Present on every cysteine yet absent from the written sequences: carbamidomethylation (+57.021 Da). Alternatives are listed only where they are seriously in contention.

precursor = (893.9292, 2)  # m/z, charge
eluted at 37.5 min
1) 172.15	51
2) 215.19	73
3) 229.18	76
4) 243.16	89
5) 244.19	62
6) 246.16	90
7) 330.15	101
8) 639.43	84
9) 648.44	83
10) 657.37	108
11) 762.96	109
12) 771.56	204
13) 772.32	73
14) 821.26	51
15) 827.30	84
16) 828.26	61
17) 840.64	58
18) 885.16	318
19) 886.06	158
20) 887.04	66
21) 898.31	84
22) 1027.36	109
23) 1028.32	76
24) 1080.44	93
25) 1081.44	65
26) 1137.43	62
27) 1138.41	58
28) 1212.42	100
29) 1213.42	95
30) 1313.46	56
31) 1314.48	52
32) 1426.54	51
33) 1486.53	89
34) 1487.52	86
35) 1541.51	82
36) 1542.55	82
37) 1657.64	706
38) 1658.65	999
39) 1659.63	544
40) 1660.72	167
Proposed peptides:
* IESSSSHVAEGQTLDLN	firm
Formula: C73H119N21O31 | Calculated monoisotopic mass: 1785.8381 Da | Mass error: +3.2 ppm | Explained intensity: 36% | Bonds covered: 9 of 16 | Observed mass: 1785.844 Da
Fragment matches:
ion	m/z
a2	215.19
y2-17	229.18
b2	243.16
y2	246.16
b3	330.15
b13-18(2+)	648.44
b13(2+)	657.37
b15(2+)	771.56
b8	827.30
precursor-18(2+)	885.16
b9	898.31
b10	1027.36
b10 13C	1028.32
b12	1212.42
b12 13C	1213.42
b13	1313.46
b13 13C	1314.48
b14	1426.54
b15	1541.51
b15 13C	1542.55

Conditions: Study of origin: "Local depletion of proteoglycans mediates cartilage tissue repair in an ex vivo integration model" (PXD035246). The sample was prepared from Sus scrofa domesticus. Porcine articular cartilage explants were injured (cut) or left uninjured and cultured to study how damaged cartilage surfaces integrate. Newly synthesized proteins were labelled by pulsed SILAC (heavy arginine and lysine for 7 days after a light pre-culture) and the integration tissue was analysed by proteomics. Sample conditions: material: articular cartilage explant; medium: SILAC DMEM with 10% dialyzed FBS, heavy arginine and lysine. The proteins were cleaved with trypsin. Spectra from Orbitrap Fusion Lumos, fragmentation method HCD. Fragment masses are of low resolution, good to about 0.5 m/z.